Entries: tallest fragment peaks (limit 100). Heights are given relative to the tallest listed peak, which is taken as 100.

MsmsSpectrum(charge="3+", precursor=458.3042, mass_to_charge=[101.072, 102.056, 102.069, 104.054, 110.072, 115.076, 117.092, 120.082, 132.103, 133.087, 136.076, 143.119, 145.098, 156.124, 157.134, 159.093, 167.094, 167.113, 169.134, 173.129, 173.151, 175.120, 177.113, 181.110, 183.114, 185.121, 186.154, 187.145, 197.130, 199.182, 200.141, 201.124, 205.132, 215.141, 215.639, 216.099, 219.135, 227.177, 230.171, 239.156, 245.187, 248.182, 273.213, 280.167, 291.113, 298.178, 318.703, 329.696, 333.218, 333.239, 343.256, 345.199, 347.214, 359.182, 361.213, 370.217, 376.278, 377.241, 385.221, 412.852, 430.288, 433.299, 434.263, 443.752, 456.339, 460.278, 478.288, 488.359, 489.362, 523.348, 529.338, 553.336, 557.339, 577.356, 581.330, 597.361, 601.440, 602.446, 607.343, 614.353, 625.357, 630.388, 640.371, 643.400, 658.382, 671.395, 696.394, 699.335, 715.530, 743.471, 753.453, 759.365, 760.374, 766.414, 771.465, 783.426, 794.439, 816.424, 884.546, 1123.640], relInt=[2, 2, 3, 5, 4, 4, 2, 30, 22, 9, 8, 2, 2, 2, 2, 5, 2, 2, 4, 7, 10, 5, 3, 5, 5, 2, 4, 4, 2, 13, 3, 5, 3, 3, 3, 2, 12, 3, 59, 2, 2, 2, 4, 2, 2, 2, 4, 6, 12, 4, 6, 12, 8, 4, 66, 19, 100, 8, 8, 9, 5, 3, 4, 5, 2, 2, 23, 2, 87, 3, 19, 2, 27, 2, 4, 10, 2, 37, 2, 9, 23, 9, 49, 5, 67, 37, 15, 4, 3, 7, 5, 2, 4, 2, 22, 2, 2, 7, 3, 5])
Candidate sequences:
* (tmt)-MPVTILLK(tmt), 0.99
Mass error: -1.6 ppm | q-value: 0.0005 | Organism: Cupriavidus necator | Neutral mass: 1371.891 Da | Order taken from the database: P2-V3
Fragment annotation: 376.28 is y1, 489.36 is y2, 245.19 is y2^2+, 602.45 is y3, 715.53 is y4, 361.21 is b1, 557.34 is b3, 658.38 is b4, 771.47 is b5, 884.55 is b6, 640.37 is b4-H2O, 753.45 is b5-H2O, 333.22 is a1, 529.34 is a3, 630.39 is a4, 743.47 is a5, 169.13 is internal-PV-CO, 173.13 is internal-VT-CO, 183.11 is internal-VT-H2O, 187.15 is internal-TI-CO, 197.13 is internal-PV, 199.18 is internal-IL-CO, 201.12 is internal-VT, 215.14 is internal-TI, 227.18 is internal-IL, 280.17 is internal-PVT-H2O, 298.18 is internal-PVT, 104.05 is immonium M, 230.17 is intact tag

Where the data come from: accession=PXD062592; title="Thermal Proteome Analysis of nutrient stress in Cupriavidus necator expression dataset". organism=Cupriavidus necator H16. Conditions of this sample: strain: H16; material: cells. enzyme=trypsin. The data come from Q Exactive. Processing: isotope clusters collapsed and converted to charge 1; other peaks left as measured.